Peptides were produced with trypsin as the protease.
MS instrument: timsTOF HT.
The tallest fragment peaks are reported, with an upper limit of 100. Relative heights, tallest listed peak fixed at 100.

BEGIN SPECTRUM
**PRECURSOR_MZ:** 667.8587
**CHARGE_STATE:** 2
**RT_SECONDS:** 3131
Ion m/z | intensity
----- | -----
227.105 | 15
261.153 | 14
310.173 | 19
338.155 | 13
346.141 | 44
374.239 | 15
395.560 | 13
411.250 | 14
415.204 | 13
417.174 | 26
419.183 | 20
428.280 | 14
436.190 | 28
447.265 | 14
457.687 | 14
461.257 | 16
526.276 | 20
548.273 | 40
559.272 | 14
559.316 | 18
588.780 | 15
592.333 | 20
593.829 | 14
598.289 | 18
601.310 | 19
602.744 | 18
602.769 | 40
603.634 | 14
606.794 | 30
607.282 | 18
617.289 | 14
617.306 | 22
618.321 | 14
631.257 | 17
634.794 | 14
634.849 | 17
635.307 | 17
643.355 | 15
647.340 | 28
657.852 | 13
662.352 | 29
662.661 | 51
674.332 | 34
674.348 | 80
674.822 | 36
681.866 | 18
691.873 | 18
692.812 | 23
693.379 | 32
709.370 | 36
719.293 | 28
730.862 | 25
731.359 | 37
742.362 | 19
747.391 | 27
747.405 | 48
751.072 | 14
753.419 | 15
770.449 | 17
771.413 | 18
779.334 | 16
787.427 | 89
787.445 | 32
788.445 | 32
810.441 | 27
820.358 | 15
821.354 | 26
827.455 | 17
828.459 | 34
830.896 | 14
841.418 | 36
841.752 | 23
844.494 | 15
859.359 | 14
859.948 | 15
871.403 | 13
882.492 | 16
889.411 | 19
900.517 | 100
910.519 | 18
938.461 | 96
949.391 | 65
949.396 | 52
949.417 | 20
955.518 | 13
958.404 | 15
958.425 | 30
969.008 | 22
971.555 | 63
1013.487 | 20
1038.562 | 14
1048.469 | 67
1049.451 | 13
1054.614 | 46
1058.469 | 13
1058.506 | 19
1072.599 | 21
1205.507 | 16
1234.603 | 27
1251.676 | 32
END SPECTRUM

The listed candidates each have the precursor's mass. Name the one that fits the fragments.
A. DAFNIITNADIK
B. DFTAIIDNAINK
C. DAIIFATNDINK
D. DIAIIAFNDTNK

Candidate B, DFTAIIDNAINK.

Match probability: 0.99
What each peak is: y8 at 900.517 | y7 at 787.427 | y6 at 674.348 | y9 at 971.555 | b3-H2O at 346.141 | b5 at 548.273 | b4-H2O at 417.174 | y10 at 1072.599 | y5 at 559.316 | y8-H2O at 882.492 | b6-H2O at 643.355 | y3 at 374.239 | y2 at 261.153